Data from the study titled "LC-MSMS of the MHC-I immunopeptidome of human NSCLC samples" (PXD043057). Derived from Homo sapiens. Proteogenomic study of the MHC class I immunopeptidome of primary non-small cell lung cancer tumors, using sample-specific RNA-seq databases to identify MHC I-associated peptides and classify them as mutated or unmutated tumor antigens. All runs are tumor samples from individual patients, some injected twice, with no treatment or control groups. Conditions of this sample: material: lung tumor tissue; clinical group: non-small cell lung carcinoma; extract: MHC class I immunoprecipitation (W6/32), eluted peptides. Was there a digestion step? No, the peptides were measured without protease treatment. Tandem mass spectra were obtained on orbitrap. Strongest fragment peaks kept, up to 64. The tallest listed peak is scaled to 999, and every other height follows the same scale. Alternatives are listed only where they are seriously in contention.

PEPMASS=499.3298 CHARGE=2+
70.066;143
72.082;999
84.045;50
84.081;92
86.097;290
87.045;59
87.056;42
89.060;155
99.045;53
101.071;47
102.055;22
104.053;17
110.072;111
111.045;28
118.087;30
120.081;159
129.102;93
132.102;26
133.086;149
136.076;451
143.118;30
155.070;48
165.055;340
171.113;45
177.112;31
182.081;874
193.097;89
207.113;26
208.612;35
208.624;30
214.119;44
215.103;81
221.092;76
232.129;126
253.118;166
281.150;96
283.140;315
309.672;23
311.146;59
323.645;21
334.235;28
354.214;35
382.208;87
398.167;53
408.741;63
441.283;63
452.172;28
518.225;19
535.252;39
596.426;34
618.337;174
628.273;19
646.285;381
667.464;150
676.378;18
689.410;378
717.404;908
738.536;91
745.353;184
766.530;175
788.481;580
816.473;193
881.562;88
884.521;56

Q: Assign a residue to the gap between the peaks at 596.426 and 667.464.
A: Taking the difference yields 71.038, in agreement with alanine (A), residue mass 71.037.

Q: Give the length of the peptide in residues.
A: 9 amino acid residues.

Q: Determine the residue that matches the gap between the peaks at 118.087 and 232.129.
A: The step is 114.042; asparagine (N) has residue mass 114.043 and matches it.

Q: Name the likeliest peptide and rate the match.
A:
#1 KRVLVAVNV - near certain

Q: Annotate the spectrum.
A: 72.082 Imm-V; 84.081 Imm-K-NH3; 86.097 Imm-L/I; 87.056 Imm-N; 118.087 y(1); 214.119 y(2)-H2O; 215.103 y(2)-NH3; 232.129 y(2); 334.235 b(6)++; 596.426 b(5); 667.464 b(6); 738.536 a(7); 766.530 b(7)

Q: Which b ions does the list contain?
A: b5, b6 and b7.

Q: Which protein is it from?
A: TPR and ankyrin repeat-containing protein 1 (TRANK1, O15050), residues 2572 to 2580.